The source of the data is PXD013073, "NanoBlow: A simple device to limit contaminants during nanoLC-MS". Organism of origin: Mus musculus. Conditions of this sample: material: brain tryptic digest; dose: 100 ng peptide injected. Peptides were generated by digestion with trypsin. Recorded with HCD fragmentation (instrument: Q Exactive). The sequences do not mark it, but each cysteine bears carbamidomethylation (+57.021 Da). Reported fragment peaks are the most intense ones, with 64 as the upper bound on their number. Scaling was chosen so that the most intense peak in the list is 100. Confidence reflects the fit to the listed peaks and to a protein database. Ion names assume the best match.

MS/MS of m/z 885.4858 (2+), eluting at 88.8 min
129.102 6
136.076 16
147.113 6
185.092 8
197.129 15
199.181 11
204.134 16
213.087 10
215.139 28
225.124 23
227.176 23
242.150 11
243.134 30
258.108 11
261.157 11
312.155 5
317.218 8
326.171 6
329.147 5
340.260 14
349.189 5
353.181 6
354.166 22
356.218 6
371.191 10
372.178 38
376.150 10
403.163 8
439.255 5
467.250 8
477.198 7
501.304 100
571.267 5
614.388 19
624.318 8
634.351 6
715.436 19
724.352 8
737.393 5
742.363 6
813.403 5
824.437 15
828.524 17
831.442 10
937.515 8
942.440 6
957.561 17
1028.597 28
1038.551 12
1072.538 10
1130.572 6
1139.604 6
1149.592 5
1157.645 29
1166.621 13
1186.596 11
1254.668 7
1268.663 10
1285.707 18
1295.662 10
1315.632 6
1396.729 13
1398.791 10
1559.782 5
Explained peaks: y1-H2O+ 129.102, y1+ 147.113, PS internal 185.092, y2+ 204.134, a2+ 215.139, b2-H2O+ 225.124, LQ internal 242.150, b2+ 243.134, QE internal 258.108, y3+ 317.218, QEA internal 329.147, ELQ-H2O internal 353.181, b3-H2O+ 354.166, LEL internal 356.218, ELQ internal 371.191, b3+ 372.178, b4-H2O+ 467.250, y5+ 501.304, y6+ 614.388, y12-H2O++ 634.351, y7+ 715.436, b6-H2O+ 724.352, b6+ 742.363, b7+ 813.403, y8+ 828.524, b8+ 942.440, y9+ 957.561, y10+ 1028.597, y11+ 1157.645, y12-NH3+ 1268.663, y12+ 1285.707, y13+ 1398.791
Suggested sequence: ELELQEAELTLPSLGK
Confidence: 0.99
Mods: none
Elemental formula: C78H132N18O28
Mass error: +6.3 ppm
Bond coverage: 13 of 15
Observed mass: 1768.957 Da
Residues the ladder does not order: E1-L2, P12-S13